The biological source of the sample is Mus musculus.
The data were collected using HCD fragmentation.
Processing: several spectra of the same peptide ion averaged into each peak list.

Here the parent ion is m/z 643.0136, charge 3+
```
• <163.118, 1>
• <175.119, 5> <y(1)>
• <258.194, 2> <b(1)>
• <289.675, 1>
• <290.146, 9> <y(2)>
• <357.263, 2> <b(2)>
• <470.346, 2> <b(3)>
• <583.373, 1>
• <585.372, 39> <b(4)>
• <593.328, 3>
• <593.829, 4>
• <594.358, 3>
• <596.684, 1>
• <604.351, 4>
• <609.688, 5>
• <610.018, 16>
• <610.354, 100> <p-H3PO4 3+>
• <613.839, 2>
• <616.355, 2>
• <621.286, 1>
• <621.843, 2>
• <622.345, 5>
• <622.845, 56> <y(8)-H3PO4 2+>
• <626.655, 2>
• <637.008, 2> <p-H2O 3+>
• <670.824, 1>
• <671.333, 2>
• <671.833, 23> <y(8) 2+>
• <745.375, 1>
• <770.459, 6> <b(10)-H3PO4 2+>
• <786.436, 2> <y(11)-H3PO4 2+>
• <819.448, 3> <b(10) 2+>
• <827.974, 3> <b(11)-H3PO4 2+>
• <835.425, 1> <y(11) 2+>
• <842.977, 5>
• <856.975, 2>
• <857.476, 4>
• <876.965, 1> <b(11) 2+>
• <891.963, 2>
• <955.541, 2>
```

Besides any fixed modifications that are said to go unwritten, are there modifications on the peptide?
Yes, list an iTRAQ 4-plex tag on the N-terminus, an iTRAQ 4-plex tag on K6, phosphorylation on S7 and an iTRAQ 4-plex tag on K8.

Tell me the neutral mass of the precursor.
1926.019 Da, where the mass equals 3 times (m/z − 1.00728).

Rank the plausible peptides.
(+144.10)-LVLDPK(+144.10)S(+79.97)K(+144.10)EDDR
Confidence in the match: 99%